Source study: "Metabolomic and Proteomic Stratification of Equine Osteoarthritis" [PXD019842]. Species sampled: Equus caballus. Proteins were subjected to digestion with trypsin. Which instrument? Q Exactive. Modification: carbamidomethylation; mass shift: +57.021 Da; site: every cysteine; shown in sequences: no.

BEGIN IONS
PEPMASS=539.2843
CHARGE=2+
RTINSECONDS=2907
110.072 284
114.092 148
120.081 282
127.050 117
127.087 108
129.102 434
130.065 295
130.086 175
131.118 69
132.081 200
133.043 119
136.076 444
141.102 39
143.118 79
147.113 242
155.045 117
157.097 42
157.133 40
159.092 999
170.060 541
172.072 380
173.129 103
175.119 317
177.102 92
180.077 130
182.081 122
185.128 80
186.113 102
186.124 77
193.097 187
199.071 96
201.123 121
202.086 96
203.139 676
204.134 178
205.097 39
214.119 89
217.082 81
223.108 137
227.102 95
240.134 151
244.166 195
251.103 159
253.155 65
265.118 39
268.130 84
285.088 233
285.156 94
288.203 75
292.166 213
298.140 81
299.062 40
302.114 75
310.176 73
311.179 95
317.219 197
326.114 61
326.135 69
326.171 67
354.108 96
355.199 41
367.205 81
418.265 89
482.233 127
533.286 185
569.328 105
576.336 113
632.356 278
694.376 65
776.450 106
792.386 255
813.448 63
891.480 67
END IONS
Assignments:
- y1-H2O, 129.102
- y1-NH3, 130.086
- y1, 147.113
- W immonium, 159.092
- y2-H2O, 186.124
- y2, 204.134
- b2, 302.114
- y3, 317.219
- y4, 418.265
- y6, 576.336
- y8, 776.450
- y9, 891.480
Ranked matches:
- WDSLGTTLGK (confidence 98%)
Mods: none; Elemental formula: C48H76N12O16; Monoisotopic mass: 1076.5502 Da; Error: +3.5 ppm; Matched intensity: 23%; Bond coverage: 7 of 9; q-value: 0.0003; Protein: Apolipoprotein A-I (APOA1, A0A9L0RR06); Protein's organism: Equus caballus; Measured neutral mass: 1076.554 Da